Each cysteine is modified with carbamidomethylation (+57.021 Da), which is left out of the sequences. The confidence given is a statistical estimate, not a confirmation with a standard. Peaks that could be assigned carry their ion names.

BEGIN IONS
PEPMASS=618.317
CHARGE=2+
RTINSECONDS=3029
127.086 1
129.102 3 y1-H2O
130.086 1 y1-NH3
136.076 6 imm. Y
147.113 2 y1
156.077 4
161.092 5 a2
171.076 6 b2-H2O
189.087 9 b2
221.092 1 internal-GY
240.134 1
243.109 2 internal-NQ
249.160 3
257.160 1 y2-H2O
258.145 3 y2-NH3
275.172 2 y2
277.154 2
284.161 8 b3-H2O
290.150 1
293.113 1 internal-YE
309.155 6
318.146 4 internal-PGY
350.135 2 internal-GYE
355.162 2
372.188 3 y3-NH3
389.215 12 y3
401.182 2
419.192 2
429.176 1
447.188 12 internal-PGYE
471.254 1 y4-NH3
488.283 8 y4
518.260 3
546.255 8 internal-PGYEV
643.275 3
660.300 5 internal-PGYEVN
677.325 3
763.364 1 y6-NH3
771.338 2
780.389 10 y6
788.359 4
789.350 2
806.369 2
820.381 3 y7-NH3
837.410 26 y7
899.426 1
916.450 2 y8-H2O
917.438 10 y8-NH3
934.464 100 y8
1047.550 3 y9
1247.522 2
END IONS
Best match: TSLPGYEVNQK - 0.99
Modifications: none; Cleavages seen: 8 of 10; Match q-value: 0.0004; Observed mass: 1234.619 Da; Order not shown by the fragments: T1-S2, Y6-E7

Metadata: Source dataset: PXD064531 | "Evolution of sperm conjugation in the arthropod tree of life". Recorded for this sample: organism: Cuerna striata; material: spermatostyles (pooled from several males); extract: SDS-PAGE gel slice, in-gel tryptic digest; fraction: gel slice 3. Protease: trypsin. The mass spectrometer used for acquisition was Orbitrap Fusion Lumos.